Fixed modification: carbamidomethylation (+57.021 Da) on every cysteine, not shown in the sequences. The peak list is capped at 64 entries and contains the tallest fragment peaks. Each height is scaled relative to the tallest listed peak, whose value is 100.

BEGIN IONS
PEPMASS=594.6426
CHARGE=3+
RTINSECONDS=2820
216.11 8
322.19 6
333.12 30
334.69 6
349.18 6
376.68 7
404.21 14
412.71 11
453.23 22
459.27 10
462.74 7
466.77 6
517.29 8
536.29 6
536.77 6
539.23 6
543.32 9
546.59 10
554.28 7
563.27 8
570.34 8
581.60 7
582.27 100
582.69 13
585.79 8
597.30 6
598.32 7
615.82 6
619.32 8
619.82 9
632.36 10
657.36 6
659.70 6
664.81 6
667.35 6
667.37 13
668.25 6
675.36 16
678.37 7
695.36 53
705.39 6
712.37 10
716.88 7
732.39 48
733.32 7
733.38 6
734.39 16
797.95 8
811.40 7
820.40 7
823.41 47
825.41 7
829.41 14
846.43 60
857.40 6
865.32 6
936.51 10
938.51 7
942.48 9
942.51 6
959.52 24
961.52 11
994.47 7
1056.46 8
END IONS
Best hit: AHLMEIQLNGGTIEQK
Match confidence: high
Modifications: none | Elemental formula: C76H128N22O25S | Mass error: -4.6 ppm | Matched intensity: 55% | Cleavages seen: 10 of 15 | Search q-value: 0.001 | Order not fixed by the main ion series: A1-L3, G11-T12, E14-K16
Identified fragments:
- b3, 322.19
- y3, 404.21
- b4, 453.23
- y4, 517.29
- b10++, 554.28
- b5, 582.27
- y6-H2O, 657.36
- a6, 667.37
- y6, 675.36
- b6, 695.36
- y7, 732.39
- b7, 823.41
- y8-NH3, 829.41
- y8, 846.43
- b8, 936.51
- y9-NH3, 942.48
- y9, 959.52

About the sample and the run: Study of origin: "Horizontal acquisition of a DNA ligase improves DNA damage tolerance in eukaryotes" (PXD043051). Sample: Adineta vaga. Conditions of this sample: material: whole animal soluble protein extract. Protease for the digest: trypsin. Mass spectrometer used: timsTOF Pro.